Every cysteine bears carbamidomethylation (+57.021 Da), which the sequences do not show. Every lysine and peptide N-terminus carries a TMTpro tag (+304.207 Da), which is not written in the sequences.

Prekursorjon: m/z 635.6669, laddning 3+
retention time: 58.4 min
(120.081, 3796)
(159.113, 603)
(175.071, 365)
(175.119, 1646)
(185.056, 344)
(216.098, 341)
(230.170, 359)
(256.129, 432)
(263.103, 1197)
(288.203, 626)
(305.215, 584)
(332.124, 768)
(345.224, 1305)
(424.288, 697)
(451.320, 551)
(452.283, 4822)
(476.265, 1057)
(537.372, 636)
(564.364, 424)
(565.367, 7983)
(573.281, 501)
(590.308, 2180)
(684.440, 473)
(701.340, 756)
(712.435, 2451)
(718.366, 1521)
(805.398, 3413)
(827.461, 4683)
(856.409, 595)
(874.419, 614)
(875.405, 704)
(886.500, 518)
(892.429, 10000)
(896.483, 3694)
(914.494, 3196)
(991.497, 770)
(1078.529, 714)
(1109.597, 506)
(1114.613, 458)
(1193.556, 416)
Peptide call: FLFDSVSSQNMGLR
Match probability: 0.99
Alternatives: none
PTMs: only the fixed ones
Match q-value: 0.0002
Organism: Mus musculus
Neutral mass: 1903.979 Da
Fragment annotation:
(120.081, 3796) imm F
(159.113, 603) n/a
(175.071, 365) internal SS
(175.119, 1646) y1
(185.056, 344) n/a
(216.098, 341) internal SQ
(230.170, 359) n/a
(256.129, 432) n/a
(263.103, 1197) internal FD
(288.203, 626) y2
(305.215, 584) cleaved tag
(332.124, 768) n/a
(345.224, 1305) y3
(424.288, 697) a1
(451.320, 551) n/a
(452.283, 4822) b1
(476.265, 1057) y4
(537.372, 636) a2
(564.364, 424) n/a
(565.367, 7983) b2
(573.281, 501) y5-NH3
(590.308, 2180) y5
(684.440, 473) a3
(701.340, 756) y6-NH3
(712.435, 2451) b3
(718.366, 1521) y6
(805.398, 3413) y7
(827.461, 4683) b4
(856.409, 595) n/a
(874.419, 614) y8-H2O
(875.405, 704) y8-NH3
(886.500, 518) a5
(892.429, 10000) y8
(896.483, 3694) b5-H2O
(914.494, 3196) b5
(991.497, 770) y9
(1078.529, 714) y10
(1109.597, 506) n/a
(1114.613, 458) n/a
(1193.556, 416) y11

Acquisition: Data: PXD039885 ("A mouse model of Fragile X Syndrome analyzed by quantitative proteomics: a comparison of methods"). The sample is from Mus musculus. Sample conditions: material: cerebellum; tmt mix: wild type and Fmr1 knockout. The digesting enzyme was trypsin. Instrument = Orbitrap Eclipse; fragmentation = HCD.